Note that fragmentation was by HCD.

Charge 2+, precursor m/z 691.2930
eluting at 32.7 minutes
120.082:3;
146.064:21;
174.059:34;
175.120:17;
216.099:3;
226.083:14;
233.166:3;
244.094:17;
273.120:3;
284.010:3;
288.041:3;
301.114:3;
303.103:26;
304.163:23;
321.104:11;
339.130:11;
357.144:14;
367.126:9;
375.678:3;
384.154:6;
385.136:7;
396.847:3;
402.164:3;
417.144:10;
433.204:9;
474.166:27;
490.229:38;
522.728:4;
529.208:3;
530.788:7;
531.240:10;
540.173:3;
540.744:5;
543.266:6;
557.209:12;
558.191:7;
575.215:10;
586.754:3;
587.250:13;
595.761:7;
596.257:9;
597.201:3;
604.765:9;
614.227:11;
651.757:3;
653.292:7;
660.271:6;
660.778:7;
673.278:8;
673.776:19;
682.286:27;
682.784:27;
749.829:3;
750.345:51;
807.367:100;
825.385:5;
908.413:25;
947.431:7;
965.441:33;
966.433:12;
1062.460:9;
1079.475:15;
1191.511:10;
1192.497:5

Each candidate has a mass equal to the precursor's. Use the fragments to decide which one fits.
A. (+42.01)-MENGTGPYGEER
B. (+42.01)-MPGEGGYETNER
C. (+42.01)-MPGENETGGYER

Answer: A, (+42.01)-MENGTGPYGEER. Matching b and y ions: 17 for A, 4 for B and 4 for C.

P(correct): 0.99
Assigned peaks: 175.120 (y1); 304.163 (y2); 433.204 (y3); 490.229 (y4); 653.292 (y5); 750.345 (y6); 375.678 (y6^2); 807.367 (y7); 908.413 (y8); 965.441 (y9); 1079.475 (y10); 604.765 (y11^2); 174.059 (b1); 303.103 (b2); 417.144 (b3); 474.166 (b4); 575.215 (b5); 947.431 (y9-H2O); 1062.460 (y10-NH3); 531.240 (y10-H2O^2); 1191.511 (y11-NH3); 595.761 (y11-H2O^2); 596.257 (y11-NH3^2); 557.209 (b5-H2O); 558.191 (b5-NH3); 614.227 (b6-H2O); 146.064 (a1); 682.286 (prec-H2O^2); 682.784 (prec-NH3^2); 216.099 (int GTG); 226.083 (int EN-H2O); 244.094 (int EN); 273.120 (int NGT); 301.114 (int ENG); 402.164 (int ENGT)